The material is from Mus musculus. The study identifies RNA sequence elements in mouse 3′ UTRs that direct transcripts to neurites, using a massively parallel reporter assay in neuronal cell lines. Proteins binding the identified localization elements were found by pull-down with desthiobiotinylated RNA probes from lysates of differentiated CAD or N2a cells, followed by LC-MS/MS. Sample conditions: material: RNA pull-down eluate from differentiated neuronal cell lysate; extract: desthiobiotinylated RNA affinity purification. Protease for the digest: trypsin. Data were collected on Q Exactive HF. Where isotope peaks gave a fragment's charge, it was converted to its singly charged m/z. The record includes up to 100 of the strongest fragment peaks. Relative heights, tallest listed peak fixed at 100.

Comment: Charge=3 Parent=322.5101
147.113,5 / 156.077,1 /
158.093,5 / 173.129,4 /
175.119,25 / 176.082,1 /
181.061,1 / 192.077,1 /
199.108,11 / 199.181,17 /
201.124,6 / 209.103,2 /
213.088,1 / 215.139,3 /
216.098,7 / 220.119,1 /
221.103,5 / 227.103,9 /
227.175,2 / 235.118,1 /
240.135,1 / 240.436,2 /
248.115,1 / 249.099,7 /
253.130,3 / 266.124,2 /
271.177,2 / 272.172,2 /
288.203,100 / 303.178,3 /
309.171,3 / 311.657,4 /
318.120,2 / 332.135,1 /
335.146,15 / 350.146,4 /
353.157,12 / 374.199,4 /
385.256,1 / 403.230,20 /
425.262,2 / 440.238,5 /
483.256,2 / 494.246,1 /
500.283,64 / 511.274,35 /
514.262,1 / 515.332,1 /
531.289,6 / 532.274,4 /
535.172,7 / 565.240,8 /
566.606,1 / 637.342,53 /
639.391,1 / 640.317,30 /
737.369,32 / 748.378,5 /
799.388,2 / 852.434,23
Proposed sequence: LSQHPDIR - firm, 99%
PTMs: none
Chemical formula: C41H68N14O13
Monoisotopic mass: 964.5090 Da
Intensity explained: 61%
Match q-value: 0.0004
Protein match: Mitochondrial 10-formyltetrahydrofolate dehydrogenase (Aldh1l2, Q8K009)
Location: 658-665
Protein's organism: Mus musculus
Measured neutral mass: 964.508 Da
Residues whose order the peaks leave open: none
Fragment matches: 288.203 y2, 500.283 y4, 637.342 y5, 175.119 y1, 852.434 y7, 403.230 y3, 335.146 internal SQH-18, 353.157 internal SQH, 216.098 internal SQ, 201.124 b2, 158.093 y1-17, 748.378 y6-17, 350.146 internal HPD, 374.199 y6-18^2, 173.129 a2, 271.177 y2-17, 266.124 internal QH, 483.256 y4-17, 235.118 internal HP, 213.088 internal PD